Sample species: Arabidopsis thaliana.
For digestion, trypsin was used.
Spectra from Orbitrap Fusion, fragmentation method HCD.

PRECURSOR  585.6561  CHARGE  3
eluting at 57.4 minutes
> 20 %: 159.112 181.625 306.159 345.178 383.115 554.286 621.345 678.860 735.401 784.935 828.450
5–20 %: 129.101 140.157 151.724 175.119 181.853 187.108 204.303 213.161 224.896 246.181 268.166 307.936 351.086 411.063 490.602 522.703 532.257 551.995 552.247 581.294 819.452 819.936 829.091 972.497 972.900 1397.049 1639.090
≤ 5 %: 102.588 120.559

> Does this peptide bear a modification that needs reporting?
None to report.

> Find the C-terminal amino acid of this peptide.
Arginine, symbol R.

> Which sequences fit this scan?
VSVLDIRPNTKPEMR (very high)

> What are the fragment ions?
159.112 is a(2), 175.119 is y(1), 187.108 is b(2), 213.161 is int(VL), 268.166 is b(3)-18, 306.159 is y(2), 490.602 is y(12)(3+), 532.257 is y(4), 621.345 is y(10)(2+), 678.860 is y(11)(2+), 735.401 is y(12)(2+), 784.935 is y(13)(2+), 819.452 is y(14)-18(2+), 819.936 is y(14)-17(2+), 828.450 is y(14)(2+), 972.497 is y(8)